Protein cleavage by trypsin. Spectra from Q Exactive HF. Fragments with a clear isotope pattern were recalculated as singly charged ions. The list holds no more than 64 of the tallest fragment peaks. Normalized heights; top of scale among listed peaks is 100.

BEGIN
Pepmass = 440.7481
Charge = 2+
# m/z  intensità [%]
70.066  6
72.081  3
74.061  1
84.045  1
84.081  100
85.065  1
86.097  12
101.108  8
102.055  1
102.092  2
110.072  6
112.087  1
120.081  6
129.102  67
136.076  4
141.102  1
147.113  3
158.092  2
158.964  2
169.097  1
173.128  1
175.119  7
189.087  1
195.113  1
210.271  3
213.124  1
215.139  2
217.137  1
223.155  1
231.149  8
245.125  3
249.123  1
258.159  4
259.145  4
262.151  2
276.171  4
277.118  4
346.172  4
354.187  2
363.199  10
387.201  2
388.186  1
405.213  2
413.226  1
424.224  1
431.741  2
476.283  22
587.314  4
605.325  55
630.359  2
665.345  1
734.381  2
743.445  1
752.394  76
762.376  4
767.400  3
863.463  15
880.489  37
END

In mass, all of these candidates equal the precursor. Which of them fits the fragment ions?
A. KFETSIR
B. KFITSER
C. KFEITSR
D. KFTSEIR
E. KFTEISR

Choice C (KFEITSR).

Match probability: 0.99
Marked peaks: 84.081 is immonium K-NH3 | 752.394 is y6 | 605.325 is y5 | 880.489 is precursor | 476.283 is y4 | 86.097 is immonium L/I | 363.199 is y3 | 101.108 is a1 | 175.119 is y1 | 120.081 is immonium F | 587.314 is y5-H2O | 258.159 is b2-H2O | 259.145 is b2-NH3 | 276.171 is b2 | 277.118 is int. FE | 346.172 is y3-NH3 | 245.125 is y2-NH3 | 405.213 is b3 | 431.741 is precursor-H2O^2 | 262.151 is y2 | 734.381 is y6-H2O | 158.092 is y1-NH3 | 215.139 is int. IT | 387.201 is b3-H2O | 102.055 is immonium E | 249.123 is int. FE-CO | 388.186 is b3-NH3 | 189.087 is int. TS | 112.087 is immonium R-NH3 | 74.061 is immonium T | 84.045 is immonium E-H2O